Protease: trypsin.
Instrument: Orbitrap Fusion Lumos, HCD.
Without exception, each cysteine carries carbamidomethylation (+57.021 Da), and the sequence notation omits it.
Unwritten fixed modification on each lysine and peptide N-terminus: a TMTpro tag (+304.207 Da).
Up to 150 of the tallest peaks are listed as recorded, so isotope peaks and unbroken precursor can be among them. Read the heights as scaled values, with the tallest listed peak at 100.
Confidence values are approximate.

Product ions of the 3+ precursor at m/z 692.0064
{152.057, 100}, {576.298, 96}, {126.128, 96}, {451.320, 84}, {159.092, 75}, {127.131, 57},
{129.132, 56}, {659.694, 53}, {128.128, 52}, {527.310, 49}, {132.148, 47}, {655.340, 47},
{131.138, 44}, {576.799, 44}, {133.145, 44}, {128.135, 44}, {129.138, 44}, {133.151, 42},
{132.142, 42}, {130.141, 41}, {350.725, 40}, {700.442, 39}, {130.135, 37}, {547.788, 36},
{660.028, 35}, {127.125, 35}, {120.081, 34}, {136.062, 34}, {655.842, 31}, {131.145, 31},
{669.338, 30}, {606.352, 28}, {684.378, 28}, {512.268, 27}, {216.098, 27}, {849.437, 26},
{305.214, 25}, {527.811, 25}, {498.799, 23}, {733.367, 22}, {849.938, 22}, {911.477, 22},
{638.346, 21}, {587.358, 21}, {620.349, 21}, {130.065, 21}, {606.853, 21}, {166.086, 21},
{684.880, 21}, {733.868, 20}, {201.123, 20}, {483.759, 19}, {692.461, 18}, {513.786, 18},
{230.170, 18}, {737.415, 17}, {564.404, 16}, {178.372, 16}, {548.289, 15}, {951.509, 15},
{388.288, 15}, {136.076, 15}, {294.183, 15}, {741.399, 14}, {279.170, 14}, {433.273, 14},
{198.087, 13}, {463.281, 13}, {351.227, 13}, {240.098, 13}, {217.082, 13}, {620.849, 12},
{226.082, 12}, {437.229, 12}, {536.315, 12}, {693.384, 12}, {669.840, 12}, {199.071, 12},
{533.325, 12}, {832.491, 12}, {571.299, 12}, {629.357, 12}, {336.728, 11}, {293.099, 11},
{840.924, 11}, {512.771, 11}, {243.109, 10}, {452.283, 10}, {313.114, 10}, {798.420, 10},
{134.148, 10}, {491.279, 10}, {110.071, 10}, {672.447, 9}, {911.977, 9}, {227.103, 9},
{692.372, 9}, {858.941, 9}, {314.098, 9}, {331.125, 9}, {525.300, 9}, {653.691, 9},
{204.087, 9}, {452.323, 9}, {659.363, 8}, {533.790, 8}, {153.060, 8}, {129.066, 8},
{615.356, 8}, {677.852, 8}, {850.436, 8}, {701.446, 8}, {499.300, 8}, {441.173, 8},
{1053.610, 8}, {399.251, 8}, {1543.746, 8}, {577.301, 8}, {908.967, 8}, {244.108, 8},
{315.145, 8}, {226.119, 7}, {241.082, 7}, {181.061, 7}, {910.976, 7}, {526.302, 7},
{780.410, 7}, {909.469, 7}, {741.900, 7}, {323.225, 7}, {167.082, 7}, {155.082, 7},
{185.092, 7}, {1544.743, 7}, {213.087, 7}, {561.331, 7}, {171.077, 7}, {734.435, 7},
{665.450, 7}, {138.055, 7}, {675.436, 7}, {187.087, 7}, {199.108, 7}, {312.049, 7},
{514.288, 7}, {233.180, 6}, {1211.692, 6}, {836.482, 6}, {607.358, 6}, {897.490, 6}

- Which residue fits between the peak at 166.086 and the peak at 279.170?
  It works out to 113.084, which fits leucine or isoleucine (L/I) (residue mass 113.084).

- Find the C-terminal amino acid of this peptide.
  The residue is phenylalanine (F).

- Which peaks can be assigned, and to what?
  b9++ (576.298), tag reporter (126.128), imm. W (159.092), tag reporter (127.131), tag reporter (129.132), tag reporter (128.128), b9-H3PO4++ (527.310), tag reporter (132.148), tag reporter (131.138), b9++ isotope (576.799), tag reporter (133.145), tag reporter (128.135), tag reporter (129.138), tag reporter (133.151), tag reporter (132.142), tag reporter (130.141), b4-H3PO4++ (350.725), b4-H3PO4+ (700.442), tag reporter (130.135), b8++ (547.788), tag reporter (127.125), imm. F (120.081), tag reporter (131.145), b10++ (669.338), b11-H3PO4++ (684.378), b7++ (512.268), b14-H3PO4++ (849.437), intact tag (305.214), b9-H3PO4++ isotope (527.811), b8-H3PO4++ (498.799), b11++ (733.367), b14-H3PO4++ isotope (849.938), b3-H3PO4+ (587.358), b10-H3PO4++ (620.349), y1+ (166.086), b11-H3PO4++ isotope (684.880), b11++ isotope (733.868), b6++ (483.759), b8++ isotope (548.289), b3-H3PO4++ (294.183), b12-H3PO4++ (741.399), y2+ (279.170), b7-H3PO4++ (463.281), b4-H3PO4++ isotope (351.227), b10-H3PO4++ isotope (620.849), b10++ isotope (669.840), b7++ isotope (512.771), internal NTD-H2O (313.114), b4+ (798.420), tag reporter (134.148), internal NTD (331.125), b14-H3PO4++ 2nd isotope (850.436), b4-H3PO4+ isotope (701.446), b8-H3PO4++ isotope (499.300), b9-H3PO4+ (1053.610), b5-H3PO4++ (399.251), b9++ 2nd isotope (577.301), internal AGW (315.145), internal PAG (226.119), b4-H2O+ (780.410), b12-H3PO4++ isotope (741.900)

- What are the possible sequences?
  1. RGS[+79.9663]LPAGAGWQNTDLF (prob. 99%)

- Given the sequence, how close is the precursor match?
  With a calculated m/z of 692.0075, the error comes to -1.5 ppm.